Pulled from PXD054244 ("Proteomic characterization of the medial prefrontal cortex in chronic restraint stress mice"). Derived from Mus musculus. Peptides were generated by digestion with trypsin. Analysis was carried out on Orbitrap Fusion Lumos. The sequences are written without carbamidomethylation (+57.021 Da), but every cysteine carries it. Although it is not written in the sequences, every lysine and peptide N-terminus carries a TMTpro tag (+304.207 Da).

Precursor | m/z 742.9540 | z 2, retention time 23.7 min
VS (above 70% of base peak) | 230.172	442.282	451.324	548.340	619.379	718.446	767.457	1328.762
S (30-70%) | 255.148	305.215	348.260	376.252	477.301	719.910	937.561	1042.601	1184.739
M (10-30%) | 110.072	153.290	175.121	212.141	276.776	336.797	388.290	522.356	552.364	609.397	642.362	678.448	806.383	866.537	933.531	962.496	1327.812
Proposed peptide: ATAAVGTGTK
Assignment confidence: near certain
Formula: C52[13C]14H115N13[15N]4O20; Share of listed intensity explained: 51%; Bond coverage: 8 of 9; Protein: RNA polymerase II-associated protein 3 (Rpap3, Q9D706); Observed mass: 1483.893 Da; Residues the ladder does not order: G6-T7
Interpreted peaks:
451.324,y1 +K
552.364,y2 +T
609.397,y3 +G
767.457,y5 +GT
866.537,y6 +V
937.561,y7 +A
376.252,b1 +A
477.301,b2 +T
548.340,b3 +A
619.379,b4 +A
718.446,b5 +V
933.531,b8 +GTG
348.260,a1
305.215,tag ion